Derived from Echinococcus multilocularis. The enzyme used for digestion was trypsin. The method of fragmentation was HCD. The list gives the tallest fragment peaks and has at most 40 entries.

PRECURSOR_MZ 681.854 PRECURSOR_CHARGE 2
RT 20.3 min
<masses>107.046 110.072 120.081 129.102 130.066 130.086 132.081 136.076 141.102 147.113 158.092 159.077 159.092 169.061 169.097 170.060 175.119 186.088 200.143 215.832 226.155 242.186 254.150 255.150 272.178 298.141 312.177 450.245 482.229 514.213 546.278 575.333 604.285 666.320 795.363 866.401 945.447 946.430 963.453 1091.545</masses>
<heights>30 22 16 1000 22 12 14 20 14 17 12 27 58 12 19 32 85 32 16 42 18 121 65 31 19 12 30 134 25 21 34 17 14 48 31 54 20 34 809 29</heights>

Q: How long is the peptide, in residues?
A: The peptide has 12 residues.

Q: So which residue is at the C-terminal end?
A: R = arginine.

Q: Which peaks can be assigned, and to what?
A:
175.12	y1 +R
450.25	y3 +FQ
666.32	y5 +TD
795.36	y6 +E
866.40	y7 +A
963.45	y8 +P
482.23	y8++
1091.55	y9 +K
546.28	y9++
159.08	b2 +AS
158.09	y1-NH3
945.45	y8-H2O
946.43	y8-NH3
254.15	b3-H2O
141.10	PA-CO internal
169.10	PA internal
226.16	KP internal
242.19	LK internal
298.14	PAE internal
514.21	PAETD internal
120.08	F immonium

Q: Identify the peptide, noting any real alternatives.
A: ASLKPAETDFQR (almost certain)